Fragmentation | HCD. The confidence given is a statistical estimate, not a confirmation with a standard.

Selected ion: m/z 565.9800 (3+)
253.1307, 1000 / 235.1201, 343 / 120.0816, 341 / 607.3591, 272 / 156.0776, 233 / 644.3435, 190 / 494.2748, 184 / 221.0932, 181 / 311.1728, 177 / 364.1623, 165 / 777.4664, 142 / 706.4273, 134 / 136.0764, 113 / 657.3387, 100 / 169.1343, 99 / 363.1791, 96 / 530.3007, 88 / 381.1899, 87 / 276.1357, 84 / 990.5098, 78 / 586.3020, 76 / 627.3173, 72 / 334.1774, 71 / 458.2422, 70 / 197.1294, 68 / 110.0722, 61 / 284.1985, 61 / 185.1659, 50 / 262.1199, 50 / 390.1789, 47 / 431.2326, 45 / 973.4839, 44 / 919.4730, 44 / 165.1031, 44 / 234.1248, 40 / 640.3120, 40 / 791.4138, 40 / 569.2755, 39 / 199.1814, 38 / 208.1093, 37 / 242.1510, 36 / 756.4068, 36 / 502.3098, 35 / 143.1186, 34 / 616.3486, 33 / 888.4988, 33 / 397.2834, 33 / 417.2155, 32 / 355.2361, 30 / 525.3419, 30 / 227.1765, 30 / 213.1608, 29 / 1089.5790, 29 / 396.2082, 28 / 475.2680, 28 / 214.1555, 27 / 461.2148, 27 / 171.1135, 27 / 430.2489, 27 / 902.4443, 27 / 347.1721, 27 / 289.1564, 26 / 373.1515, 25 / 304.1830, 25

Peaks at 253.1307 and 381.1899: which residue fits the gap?
For a gap of 128.0592, the match is glutamine (Q), with residue mass 128.0586.

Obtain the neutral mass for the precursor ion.
In daltons, 1694.918, from (m/z − 1.00728) × 3.

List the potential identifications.
YGLPVNFQAVLLQPH
Chance of being right: 99%

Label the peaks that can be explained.
imm H = 110.0722 | imm F = 120.0816 | imm Y = 136.0764 | internal GL-CO = 143.1186 | y1 = 156.0776 | internal PV-CO = 169.1343 | internal GL = 171.1135 | internal VL-CO = 185.1659 | internal PV = 197.1294 | internal LL-CO = 199.1814 | internal VL = 213.1608 | internal LQ-CO = 214.1555 | b2 = 221.0932 | internal LL = 227.1765 | internal NF-CO = 234.1248 | y2-H2O = 235.1201 | internal LQ = 242.1510 | y2 = 253.1307 | internal NF = 262.1199 | internal FQ = 276.1357 | internal AVL = 284.1985 | y5 2+ = 304.1830 | internal PVN = 311.1728 | b3 = 334.1774 | internal FQA = 347.1721 | internal LLQ = 355.2361 | y3-H2O = 363.1791 | y3-NH3 = 364.1623 | y3 = 381.1899 | internal NFQ = 390.1789 | internal AVLL = 397.2834 | b4 = 431.2326 | internal PVNF = 458.2422 | internal NFQA = 461.2148 | y4 = 494.2748 | b5 = 530.3007 | internal PVNFQ = 586.3020 | y5 = 607.3591 | a6 = 616.3486 | b6-NH3 = 627.3173 | b6 = 644.3435 | internal PVNFQA = 657.3387 | y6 = 706.4273 | y7 = 777.4664 | b7 = 791.4138 | y8-NH3 = 888.4988 | b8-NH3 = 902.4443 | b8 = 919.4730 | b9-NH3 = 973.4839 | b9 = 990.5098 | b10 = 1089.5790

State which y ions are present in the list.
y1, y2, y3, y4, y5, y6 and y7.

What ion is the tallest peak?
The signal at m/z 253.1307 corresponds to y2, namely the last 2 residues (PH), charge 1+.

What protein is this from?
V-type proton ATPase subunit C 2 (ATP6V1C2, Q8NEY4), residues 355 to 369.

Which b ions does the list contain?
b2, b3, b4, b5, b6, b7, b8, b9 and b10.